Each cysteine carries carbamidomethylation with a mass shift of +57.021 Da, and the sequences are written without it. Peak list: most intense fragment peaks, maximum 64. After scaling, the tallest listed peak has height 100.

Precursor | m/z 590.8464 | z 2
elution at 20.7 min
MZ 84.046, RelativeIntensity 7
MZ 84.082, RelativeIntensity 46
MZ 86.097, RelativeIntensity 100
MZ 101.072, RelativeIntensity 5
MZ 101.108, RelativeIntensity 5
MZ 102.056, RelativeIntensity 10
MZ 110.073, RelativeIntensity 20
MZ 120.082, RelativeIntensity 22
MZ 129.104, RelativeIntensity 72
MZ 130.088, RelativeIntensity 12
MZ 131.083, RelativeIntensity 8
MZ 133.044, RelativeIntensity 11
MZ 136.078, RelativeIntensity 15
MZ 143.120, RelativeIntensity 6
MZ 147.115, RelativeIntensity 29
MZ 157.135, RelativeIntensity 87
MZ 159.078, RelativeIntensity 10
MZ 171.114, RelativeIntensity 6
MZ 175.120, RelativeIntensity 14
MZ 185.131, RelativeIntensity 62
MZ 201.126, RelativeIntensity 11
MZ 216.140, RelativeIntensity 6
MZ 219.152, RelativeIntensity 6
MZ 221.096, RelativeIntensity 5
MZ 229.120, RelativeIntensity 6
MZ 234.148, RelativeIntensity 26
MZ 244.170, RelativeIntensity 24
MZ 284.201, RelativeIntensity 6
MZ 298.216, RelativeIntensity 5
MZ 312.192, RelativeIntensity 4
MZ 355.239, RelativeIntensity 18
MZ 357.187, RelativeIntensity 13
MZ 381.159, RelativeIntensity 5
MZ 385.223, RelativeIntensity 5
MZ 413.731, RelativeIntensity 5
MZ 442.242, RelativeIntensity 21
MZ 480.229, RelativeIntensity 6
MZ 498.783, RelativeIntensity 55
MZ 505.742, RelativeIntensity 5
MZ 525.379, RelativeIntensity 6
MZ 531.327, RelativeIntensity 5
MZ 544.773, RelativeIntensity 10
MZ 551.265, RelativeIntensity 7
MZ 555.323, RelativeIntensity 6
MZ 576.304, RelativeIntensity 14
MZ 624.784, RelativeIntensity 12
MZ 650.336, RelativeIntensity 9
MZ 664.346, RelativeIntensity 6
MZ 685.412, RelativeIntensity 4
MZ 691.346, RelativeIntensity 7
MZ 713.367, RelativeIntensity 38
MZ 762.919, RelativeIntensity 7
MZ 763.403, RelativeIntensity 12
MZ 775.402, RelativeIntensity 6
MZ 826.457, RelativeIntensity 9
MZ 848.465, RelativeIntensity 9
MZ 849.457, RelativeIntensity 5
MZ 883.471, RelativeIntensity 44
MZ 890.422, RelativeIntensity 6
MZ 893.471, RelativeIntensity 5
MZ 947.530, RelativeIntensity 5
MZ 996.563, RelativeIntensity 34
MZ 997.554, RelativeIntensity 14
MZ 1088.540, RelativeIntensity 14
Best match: LALHLNLGDSK, fairly high
Formula: C52H89N15O16; Explained intensity: 59%; Source protein: Contactin-associated protein-like 5 (CNTNAP5, Q8WYK1); Species: Homo sapiens; Stretches of unproven order: L1-A2, H4-D9
Peak annotations: 86.097 Imm-L/I, 157.135 a2, 129.104 y1-H2O, 185.131 b2, 498.783 y9 2+, 84.082 Imm-K-NH3, 883.471 y8, 996.563 y9, 147.115 y1, 234.148 y2, 442.242 y8 2+, 110.073 Imm-H, 130.088 y1-NH3, 216.140 y2-H2O, 171.114 internal LG, 143.120 internal LG-CO, 298.216 b3, 101.108 Imm-K
Likely also present: KAIVICPTDEDLKDR (3+, m/z 591.65): 175.120 y1, 525.379 b5, 685.412 b6, 775.402 y6, 1088.540 y9

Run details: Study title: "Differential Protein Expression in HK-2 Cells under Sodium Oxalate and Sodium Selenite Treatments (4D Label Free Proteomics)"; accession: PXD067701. Sampled organism(s): Homo sapiens. Sample conditions: strain: HK-2; material: cells. Proteolysis was carried out with trypsin. Instrument used: Q Exactive. Fragmentation used: HCD.